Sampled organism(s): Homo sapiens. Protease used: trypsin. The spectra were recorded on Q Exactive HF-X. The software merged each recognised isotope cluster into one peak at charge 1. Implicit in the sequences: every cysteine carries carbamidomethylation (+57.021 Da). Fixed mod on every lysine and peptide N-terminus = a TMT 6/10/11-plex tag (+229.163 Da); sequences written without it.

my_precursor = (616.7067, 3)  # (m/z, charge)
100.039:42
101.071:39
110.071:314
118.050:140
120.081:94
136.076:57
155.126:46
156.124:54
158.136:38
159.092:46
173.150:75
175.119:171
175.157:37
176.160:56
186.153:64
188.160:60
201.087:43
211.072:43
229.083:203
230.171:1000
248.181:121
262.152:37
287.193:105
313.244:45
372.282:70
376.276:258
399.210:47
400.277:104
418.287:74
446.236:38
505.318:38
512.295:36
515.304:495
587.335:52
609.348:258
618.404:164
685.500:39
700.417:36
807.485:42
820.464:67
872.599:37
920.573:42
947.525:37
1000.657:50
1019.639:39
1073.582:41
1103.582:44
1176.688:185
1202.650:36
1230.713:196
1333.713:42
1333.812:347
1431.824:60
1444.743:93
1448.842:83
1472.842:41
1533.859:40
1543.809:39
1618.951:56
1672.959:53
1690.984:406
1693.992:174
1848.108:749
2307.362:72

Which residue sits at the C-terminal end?
Lysine (K).

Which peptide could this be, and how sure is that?
GLN(+0.98)GKVSDLEK (prob. 0.99)

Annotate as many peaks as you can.
whole tag	230.171
b1	287.193
a2	372.282
y1	376.276
b2	400.277
y2	505.318
b3	515.304
y3	618.404
y5	820.464
b8	1230.713
y8	1333.812
y9-NH3	1431.824
y9	1448.842
b10	1472.842
precursor	1848.108

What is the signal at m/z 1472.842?
m/z 1472.842 is due to b10, that is, the first 10 residues (GLNGKVSDLE), charge 1+.

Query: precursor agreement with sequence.
Using the theoretical m/z of 616.7064, one obtains an error of +0.5 ppm.

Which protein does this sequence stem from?
Spectrin alpha chain, non-erythrocytic 1 (SPTAN1, Q13813), residues 1953 to 1963.